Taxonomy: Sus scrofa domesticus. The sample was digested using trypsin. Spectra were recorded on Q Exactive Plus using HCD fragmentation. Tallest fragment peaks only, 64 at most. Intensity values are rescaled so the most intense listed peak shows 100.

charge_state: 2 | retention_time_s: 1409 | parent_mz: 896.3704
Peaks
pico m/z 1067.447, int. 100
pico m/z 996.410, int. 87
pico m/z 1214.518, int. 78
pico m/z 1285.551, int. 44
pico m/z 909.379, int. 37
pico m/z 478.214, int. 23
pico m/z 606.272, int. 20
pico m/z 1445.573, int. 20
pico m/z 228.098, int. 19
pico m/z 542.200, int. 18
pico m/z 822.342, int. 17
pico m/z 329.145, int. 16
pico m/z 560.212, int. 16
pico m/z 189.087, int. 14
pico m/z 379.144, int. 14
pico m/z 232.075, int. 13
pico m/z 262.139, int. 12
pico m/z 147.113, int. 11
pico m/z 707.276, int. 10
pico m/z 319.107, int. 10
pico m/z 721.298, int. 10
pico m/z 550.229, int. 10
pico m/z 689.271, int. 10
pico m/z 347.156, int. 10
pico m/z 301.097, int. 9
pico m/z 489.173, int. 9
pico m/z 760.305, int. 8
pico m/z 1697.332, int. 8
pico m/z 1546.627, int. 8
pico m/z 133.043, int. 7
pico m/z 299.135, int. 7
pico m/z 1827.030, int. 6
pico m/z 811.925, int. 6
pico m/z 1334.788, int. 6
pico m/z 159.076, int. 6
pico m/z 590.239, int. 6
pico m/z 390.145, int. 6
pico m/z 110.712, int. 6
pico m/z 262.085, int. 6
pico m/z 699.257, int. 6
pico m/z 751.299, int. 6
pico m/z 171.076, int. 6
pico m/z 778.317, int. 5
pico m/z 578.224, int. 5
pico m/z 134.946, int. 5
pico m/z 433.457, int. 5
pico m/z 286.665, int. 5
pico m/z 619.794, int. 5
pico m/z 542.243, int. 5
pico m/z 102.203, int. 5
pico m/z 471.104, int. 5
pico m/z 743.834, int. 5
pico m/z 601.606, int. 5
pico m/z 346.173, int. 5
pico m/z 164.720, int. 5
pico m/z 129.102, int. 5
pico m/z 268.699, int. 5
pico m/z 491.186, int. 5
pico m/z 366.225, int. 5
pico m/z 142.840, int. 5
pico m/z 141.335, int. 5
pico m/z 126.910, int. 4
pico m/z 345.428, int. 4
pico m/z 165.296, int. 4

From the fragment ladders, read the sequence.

A precursor at m/z 896.3704 with charge 2+ means a neutral mass of 1790.726 Da.

Here is the y series, read from the C-terminus and starting from water plus a proton (19.018):
y1 147.113: +128.095 = K
y2 262.139: +115.026 = D
y4 478.214: +216.075 = a gap that could be D + T, or E + S
y5 606.272: +128.058 = Q
y6 721.298: +115.026 = D
y7 822.342: +101.044 = T
y8 909.379: +87.037 = S
y9 996.410: +87.031 = S
y10 1067.447: +71.037 = A
y11 1214.518: +147.071 = F
y12 1285.551: +71.033 = A
y13 1445.573: +160.022 = C(+57.02)
y14 1546.627: +101.054 = T
From the last y ion to the whole peptide (MH+): 245.11 = an unresolved gap

b series, read from the N-terminus, starting from a proton (1.007):
b2 189.087: +188.080 = a gap that could be G + M, or S + T
b4 347.156: +158.069 = a gap that could be A + S, or G + T
b6 578.224: +231.068 = a gap that could be A + C(+57.02)

Joining the ladders at b 189.087 and y 1546.627: 57.03 = G

Putting the steps together: [188.080 Da]GTC[Carbamidomethyl]AFASSTDQ[216.075 Da]DK. This is not a full sequence.

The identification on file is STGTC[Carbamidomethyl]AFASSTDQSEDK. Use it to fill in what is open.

188.080: ST, 188.080 by calculation
216.075: SE, 216.075 by calculation
Total: 1790.726 Da calculated, 1790.726 Da from the precursor.

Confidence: high, 99%
Peak identities: 1067.447 (y10), 996.410 (y9), 1214.518 (y11), 1285.551 (y12), 909.379 (y8), 478.214 (y4), 606.272 (y5), 1445.573 (y13), 228.098 (b3-H2O), 822.342 (y7), 329.145 (b4-H2O), 560.212 (b6-H2O), 189.087 (b2), 379.144 (int(C[Carbamidomethyl]AF)), 232.075 (int(C[Carbamidomethyl]A)), 262.139 (y2), 147.113 (y1), 707.276 (b7-H2O), 319.107 (int(GTC[Carbamidomethyl])), 721.298 (y6), 550.229 (a6), 347.156 (b4), 301.097 (int(GTC[Carbamidomethyl]-H2O)), 489.173 (b5-H2O), 1546.627 (y14), 133.043 (imm. C(cam)), 159.076 (int(TG)), 390.145 (int(GTC[Carbamidomethyl]A)), 262.085 (int(TC[Carbamidomethyl])), 171.076 (b2-H2O), 778.317 (b8-H2O), 578.224 (b6), 129.102 (y1-H2O)